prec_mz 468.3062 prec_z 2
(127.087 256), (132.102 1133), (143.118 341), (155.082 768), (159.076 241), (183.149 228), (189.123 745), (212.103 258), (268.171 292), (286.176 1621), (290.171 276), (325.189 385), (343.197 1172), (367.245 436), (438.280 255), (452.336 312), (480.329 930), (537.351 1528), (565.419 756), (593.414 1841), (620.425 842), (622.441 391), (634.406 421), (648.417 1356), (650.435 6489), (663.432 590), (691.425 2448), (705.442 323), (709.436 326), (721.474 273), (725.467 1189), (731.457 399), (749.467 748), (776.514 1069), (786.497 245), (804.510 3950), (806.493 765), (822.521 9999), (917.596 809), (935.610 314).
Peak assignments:
127.087  internal GP-CO
132.102  y1+
155.082  internal GP
183.149  a2+
189.123  y2+
212.103  internal GPG
286.176  y3+
325.189  y4-H2O+
343.197  y4+
367.245  b3+
452.336  a4+
480.329  b4+
537.351  internal PRILG
565.419  a5+
593.414  b5+
622.441  a6+
634.406  internal PRILGP
650.435  b6+
725.467  y7+
776.514  a8+
786.497  b8-H2O+
804.510  b8+
822.521  y8+
What it could be:
#1 IPRILGPGL	almost certain, 99%
Modified residues: none
Elemental formula: C44H78N12O10
Intensity explained: 77%
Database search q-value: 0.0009
Protein's organism: Homo sapiens
Measured neutral mass: 934.598 Da
Order not shown by the fragments: none
Another precursor seems to contribute: APRLPITGL, 2+, precursor 469.30. Ions: y3+ 290.171, b4+ 438.280, b6+ 648.417, b7+ 749.467, b8+ 806.493

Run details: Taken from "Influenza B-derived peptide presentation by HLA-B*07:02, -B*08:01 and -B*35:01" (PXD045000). The sample material stems from Homo sapiens. Sample details: strain: C1R.B*07:02; material: B-lymphoblastoid cells; genotype: transfected with HLA-B*07:02; treatment: uninfected; extract: HLA class I peptides immunopurified with W6/32 antibody; fraction: pool 4. Measurement was carried out with no protease digestion. The spectra were recorded on Q Exactive.